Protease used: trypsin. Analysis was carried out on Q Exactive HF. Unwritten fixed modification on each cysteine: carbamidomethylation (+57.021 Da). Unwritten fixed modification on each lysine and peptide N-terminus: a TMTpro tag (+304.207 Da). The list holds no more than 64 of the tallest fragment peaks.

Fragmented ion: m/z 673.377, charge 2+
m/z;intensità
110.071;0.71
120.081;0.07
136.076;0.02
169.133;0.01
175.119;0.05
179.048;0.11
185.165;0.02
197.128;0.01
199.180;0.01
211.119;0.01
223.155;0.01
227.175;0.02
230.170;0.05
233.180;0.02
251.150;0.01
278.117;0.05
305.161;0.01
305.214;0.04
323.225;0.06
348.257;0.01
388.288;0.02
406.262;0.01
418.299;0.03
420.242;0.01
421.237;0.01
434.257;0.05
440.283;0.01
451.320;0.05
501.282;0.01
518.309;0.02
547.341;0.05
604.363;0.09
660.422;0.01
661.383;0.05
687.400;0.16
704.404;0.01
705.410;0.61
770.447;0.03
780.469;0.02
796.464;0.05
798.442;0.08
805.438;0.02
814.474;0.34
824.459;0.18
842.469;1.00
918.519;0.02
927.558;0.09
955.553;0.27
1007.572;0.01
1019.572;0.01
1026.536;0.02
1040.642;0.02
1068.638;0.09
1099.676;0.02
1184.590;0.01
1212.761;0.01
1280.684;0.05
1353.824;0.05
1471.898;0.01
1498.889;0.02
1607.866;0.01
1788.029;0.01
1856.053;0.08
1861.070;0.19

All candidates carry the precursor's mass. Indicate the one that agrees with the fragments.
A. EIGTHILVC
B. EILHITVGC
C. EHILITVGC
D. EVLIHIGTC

The peptide is EIGTHILVC (A). b and y ions matched in the spectrum: 9 for A, 4 for B, 2 for C and 2 for D.

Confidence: near certain
Identified fragments:
m/z 110.071: Imm-H
m/z 179.048: y1
m/z 199.180: IL-CO internal
m/z 223.155: HI-CO internal
m/z 227.175: IL internal
m/z 251.150: HI internal
m/z 278.117: y2
m/z 305.214: tag ion
m/z 406.262: a1
m/z 434.257: b1
m/z 547.341: b2
m/z 604.363: b3
m/z 687.400: b4-H2O
m/z 705.410: b4
m/z 814.474: a5
m/z 824.459: b5-H2O
m/z 842.469: b5
m/z 927.558: a6
m/z 955.553: b6
m/z 1040.642: a7
m/z 1068.638: b7